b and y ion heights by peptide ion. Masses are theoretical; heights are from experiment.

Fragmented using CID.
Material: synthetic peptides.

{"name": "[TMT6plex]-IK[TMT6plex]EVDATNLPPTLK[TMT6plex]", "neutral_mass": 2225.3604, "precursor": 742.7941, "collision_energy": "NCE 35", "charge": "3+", "peak_list": [[344.234, 3, "y4 2+"], [376.276, 6, "y1"], [392.760, 39, "y5 2+"], [415.281, 2, "b3 2+"], [449.302, 1, "y6 2+"], [464.815, 2, "b4 2+"], [489.360, 5, "y2"], [522.329, 18, "b5 2+"], [557.847, 3, "b6 2+"], [590.407, 5, "y3"], [608.371, 6, "b7 2+"], [665.393, 55, "b8 2+"], [687.460, 18, "y4"], [699.414, 3, "y11 2+"], [700.512, 3, "b2"], [721.935, 100, "b9 2+"], [770.461, 4, "b10 2+"], [784.513, 67, "y5"], [897.597, 3, "y6"], [926.053, 2, "b13 2+"], [1011.640, 2, "y7"], [1043.650, 1, "b5"], [1183.725, 4, "y9"], [1329.778, 3, "b8"], [1442.862, 13, "b9"]]}

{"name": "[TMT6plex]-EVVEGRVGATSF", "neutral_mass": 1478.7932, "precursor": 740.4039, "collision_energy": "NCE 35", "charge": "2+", "peak_list": [[253.118, 3, "y2"], [354.166, 3, "y3"], [359.213, 49, "b1"], [450.261, 23, "b6 2+"], [458.281, 42, "b2"], [482.225, 3, "y5"], [499.795, 5, "b7 2+"], [511.767, 1, "y10 2+"], [528.306, 8, "b8 2+"], [557.350, 41, "b3"], [563.825, 13, "b9 2+"], [581.293, 3, "y6"], [614.348, 20, "b10 2+"], [657.864, 74, "b11 2+"], [686.392, 88, "b4"], [743.414, 2, "b5"], [794.416, 100, "y8"], [899.515, 5, "b6"], [923.458, 22, "y9"], [998.583, 2, "b7"], [1022.527, 45, "y10"], [1121.595, 46, "y11"], [1126.642, 4, "b9"], [1227.689, 3, "b10"]]}

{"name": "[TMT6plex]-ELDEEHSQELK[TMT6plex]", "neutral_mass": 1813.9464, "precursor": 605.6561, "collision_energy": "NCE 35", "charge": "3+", "peak_list": [[359.213, 5, "b1"], [376.276, 51, "y1"], [417.250, 2, "y5 2+"], [472.297, 5, "b2"], [485.780, 27, "y6 2+"], [489.360, 76, "y2"], [491.738, 99, "b6 2+"], [535.254, 76, "b7 2+"], [550.301, 22, "y7 2+"], [587.324, 58, "b3"], [599.283, 100, "b8 2+"], [614.822, 10, "y8 2+"], [618.402, 49, "y3"], [663.804, 86, "b9 2+"], [716.366, 63, "b4"], [720.346, 30, "b10 2+"], [728.878, 8, "y10 2+"], [746.461, 49, "y4"], [833.493, 65, "y5"], [845.409, 70, "b5"], [982.468, 14, "b6"], [1069.500, 1, "b7"]]}

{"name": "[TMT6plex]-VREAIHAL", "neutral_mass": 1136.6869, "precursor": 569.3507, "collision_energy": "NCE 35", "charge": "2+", "peak_list": [[329.239, 2, "b1"], [340.198, 8, "y3"], [343.213, 5, "b4 2+"], [399.755, 4, "b5 2+"], [453.282, 2, "y4"], [468.285, 76, "b6 2+"], [485.340, 2, "b2"], [503.803, 100, "b7 2+"], [524.319, 3, "y5"], [614.382, 4, "b3"], [685.419, 4, "b4"], [798.503, 18, "b5"], [809.463, 2, "y7"], [935.562, 3, "b6"]]}

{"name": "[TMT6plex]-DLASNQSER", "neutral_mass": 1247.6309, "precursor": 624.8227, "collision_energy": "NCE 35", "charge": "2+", "peak_list": [[175.119, 3, "y1"], [304.162, 5, "y2"], [345.197, 93, "b1"], [391.194, 6, "y3"], [458.281, 50, "b2"], [519.252, 8, "y4"], [529.318, 80, "b3"], [633.295, 17, "y5"], [720.327, 37, "y6"], [730.393, 35, "b5"], [791.364, 57, "y7"], [858.452, 45, "b6"], [904.448, 100, "y8"], [945.484, 23, "b7"], [1074.526, 59, "b8"]]}

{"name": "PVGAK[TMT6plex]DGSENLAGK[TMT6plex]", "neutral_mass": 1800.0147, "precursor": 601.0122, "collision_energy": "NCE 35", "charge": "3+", "peak_list": [[197.128, 2, "b2"], [252.671, 1, "y3 2+"], [254.150, 3, "b3"], [325.187, 2, "b4"], [341.726, 5, "b5 2+"], [366.234, 1, "y5 2+"], [376.276, 12, "y1"], [399.240, 13, "b6 2+"], [427.750, 4, "b7 2+"], [430.756, 2, "y6 2+"], [433.297, 63, "y2"], [471.266, 7, "b8 2+"], [474.272, 2, "y7 2+"], [502.782, 3, "y8 2+"], [504.334, 100, "y3"], [535.788, 17, "b9 2+"], [560.296, 5, "y9 2+"], [592.809, 15, "b10 2+"], [617.418, 20, "y4"], [649.351, 38, "b11 2+"], [682.445, 9, "b5"], [684.870, 21, "b12 2+"], [713.380, 4, "b13 2+"], [731.461, 15, "y5"], [738.925, 8, "y10 2+"], [774.443, 5, "y11 2+"], [797.472, 6, "b6"], [802.954, 39, "y12 2+"], [852.488, 3, "y13 2+"], [854.493, 2, "b7"], [860.504, 6, "y6"], [941.525, 3, "b8"], [947.536, 1, "y7"], [1004.557, 8, "y8"], [1070.568, 2, "b9"], [1119.584, 1, "y9"]]}

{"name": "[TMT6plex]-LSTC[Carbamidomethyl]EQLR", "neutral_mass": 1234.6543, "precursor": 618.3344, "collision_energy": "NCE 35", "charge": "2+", "peak_list": [[175.119, 4, "y1"], [288.203, 8, "y2"], [343.254, 39, "b1"], [416.262, 61, "y3"], [430.286, 17, "b2"], [531.334, 30, "b3"], [545.304, 8, "y4"], [691.365, 35, "b4"], [705.335, 12, "y5"], [806.383, 18, "y6"], [820.407, 78, "b5"], [893.415, 100, "y7"], [948.466, 68, "b6"], [1061.550, 41, "b7"]]}

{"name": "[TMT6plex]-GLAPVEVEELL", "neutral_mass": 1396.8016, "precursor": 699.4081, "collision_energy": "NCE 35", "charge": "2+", "peak_list": [[471.313, 60, "b3"], [503.271, 20, "y4"], [667.434, 40, "b5"], [796.477, 60, "b6"], [895.545, 100, "b7"], [927.503, 40, "y8"], [1024.588, 20, "b8"], [1153.630, 100, "b9"]]}

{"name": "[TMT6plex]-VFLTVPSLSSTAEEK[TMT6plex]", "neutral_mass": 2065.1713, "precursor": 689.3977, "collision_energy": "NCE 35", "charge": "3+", "peak_list": [[329.239, 2, "b1"], [376.276, 52, "y1"], [403.727, 1, "y5 2+"], [447.243, 3, "y6 2+"], [476.307, 5, "b2"], [490.759, 3, "y7 2+"], [505.318, 45, "y2"], [547.301, 2, "y8 2+"], [589.391, 9, "b3"], [590.817, 3, "y9 2+"], [634.361, 72, "y3"], [639.343, 26, "y10 2+"], [705.398, 42, "y4"], [739.401, 1, "y12 2+"], [789.507, 100, "b5"], [806.446, 11, "y5"], [893.478, 8, "y6"], [973.592, 3, "b7"], [980.510, 6, "y7"], [1086.676, 7, "b8"], [1173.708, 5, "b9"], [1260.740, 1, "b10"], [1277.679, 1, "y10"], [1361.788, 1, "b11"]]}

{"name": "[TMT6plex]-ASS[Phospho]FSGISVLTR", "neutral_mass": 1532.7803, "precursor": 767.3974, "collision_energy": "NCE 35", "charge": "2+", "peak_list": [[276.167, 3, "y2"], [301.207, 20, "b1"], [344.721, 1, "y6 2+"], [388.239, 11, "b2"], [389.251, 18, "y3"], [416.748, 2, "y8 2+"], [488.319, 9, "y4"], [490.282, 18, "y9 2+"], [555.238, 3, "b3"], [575.351, 33, "y5"], [617.297, 2, "y11 2+"], [688.435, 16, "y6"], [702.306, 10, "b4"], [745.457, 57, "y7"], [789.338, 5, "b5"], [832.489, 29, "y8"], [846.360, 4, "b6"], [959.444, 21, "b7"], [979.557, 100, "y9"], [1046.476, 4, "b8"], [1145.544, 3, "b9"], [1146.555, 6, "y10"], [1233.588, 6, "y11"], [1258.628, 9, "b10"], [1359.676, 5, "b11"]]}